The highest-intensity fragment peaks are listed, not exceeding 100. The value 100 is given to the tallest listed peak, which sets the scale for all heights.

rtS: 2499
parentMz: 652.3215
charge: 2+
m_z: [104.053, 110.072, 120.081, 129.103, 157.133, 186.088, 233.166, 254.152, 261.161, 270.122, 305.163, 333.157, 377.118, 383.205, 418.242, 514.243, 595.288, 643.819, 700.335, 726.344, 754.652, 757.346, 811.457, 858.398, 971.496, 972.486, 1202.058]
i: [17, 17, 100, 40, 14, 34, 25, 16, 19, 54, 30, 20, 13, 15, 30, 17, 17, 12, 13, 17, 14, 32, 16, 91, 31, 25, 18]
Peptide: GGAFLTGWMLHN, probability 99%
Monoisotopic mass: 1302.6179 Da | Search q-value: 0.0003
Identified fragments: imm(M) (104.053) | imm(H) (110.072) | imm(F) (120.081) | b3 (186.088) | internal-FL-CO (233.166) | internal-FL (261.161) | y2 (270.122) | a4 (305.163) | b4 (333.157) | y3 (383.205) | y4 (514.243) | y10^2 (595.288) | p-NH3^2 (643.819) | y5 (700.335) | y6 (757.346) | y7 (858.398) | y8 (971.496)

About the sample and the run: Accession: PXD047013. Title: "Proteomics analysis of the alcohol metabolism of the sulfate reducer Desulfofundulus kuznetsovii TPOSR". The sample is from Desulfofundulus sp. TPOSR. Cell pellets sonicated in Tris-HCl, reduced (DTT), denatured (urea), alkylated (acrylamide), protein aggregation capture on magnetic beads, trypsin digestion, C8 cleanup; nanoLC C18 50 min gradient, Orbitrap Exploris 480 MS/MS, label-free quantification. Recorded for this sample: strain: TPOSR (DSM 110707); genome: GCF_011393055.1; material: cells; treatment: lactate (20 mM) as electron donor; time: mid-exponential phase. The digestion used trypsin. Spectra were acquired by HCD fragmentation; the instrument was Orbitrap Exploris 480.